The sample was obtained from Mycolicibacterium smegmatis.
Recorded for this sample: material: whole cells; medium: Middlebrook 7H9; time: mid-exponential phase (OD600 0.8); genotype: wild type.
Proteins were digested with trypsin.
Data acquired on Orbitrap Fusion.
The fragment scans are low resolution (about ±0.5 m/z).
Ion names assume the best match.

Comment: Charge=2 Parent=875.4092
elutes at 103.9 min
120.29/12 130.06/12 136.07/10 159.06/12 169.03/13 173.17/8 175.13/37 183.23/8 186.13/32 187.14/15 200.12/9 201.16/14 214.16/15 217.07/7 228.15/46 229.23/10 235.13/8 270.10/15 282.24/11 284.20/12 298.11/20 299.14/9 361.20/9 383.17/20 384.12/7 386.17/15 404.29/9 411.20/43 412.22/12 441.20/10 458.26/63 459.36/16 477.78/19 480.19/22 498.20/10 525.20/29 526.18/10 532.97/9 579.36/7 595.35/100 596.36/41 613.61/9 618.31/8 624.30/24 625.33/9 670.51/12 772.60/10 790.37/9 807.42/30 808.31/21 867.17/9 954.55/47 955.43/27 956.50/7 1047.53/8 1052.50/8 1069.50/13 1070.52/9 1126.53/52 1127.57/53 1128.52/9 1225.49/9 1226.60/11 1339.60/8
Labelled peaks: 175.13 (y1+), 361.20 (y2+), 458.26 (y3+), 595.35 (y4+), 807.42 (y6+), 954.55 (y7+), 477.78 (y7++), 1069.50 (y8+), 1126.53 (y9+), 1225.49 (y10+), 1339.60 (y11+), 670.51 (y11++), 298.11 (b2+), 411.20 (b3+), 525.20 (b4+), 624.30 (b5+), 441.20 (y3-NH3+), 790.37 (y6-NH3+), 1052.50 (y8-NH3+), 270.10 (a2+), 383.17 (a3+), 1127.57 (a10+), 159.06 (immonium W), 412.22 (b3+ 13C), 459.36 (y3+ 13C), 526.18 (b4+ 13C), 596.36 (y4+ 13C), 625.33 (b5+ 13C), 955.43 (y7+ 13C), 1070.52 (y8+ 13C)
Sequences that fit:
#1 [Gln->pyro-Glu]-QWINVGDFPDHPWR | very high
Monoisotopic mass: 1748.8059 Da; Precursor error: -1.2 ppm; Matched intensity: 64%; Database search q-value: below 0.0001; Protein: Trehalase (MSMEG_4535, A0R0W9); Location: 267-280; Observed mass: 1748.804 Da; Residues whose order the peaks leave open: Q1-W2, P9-D10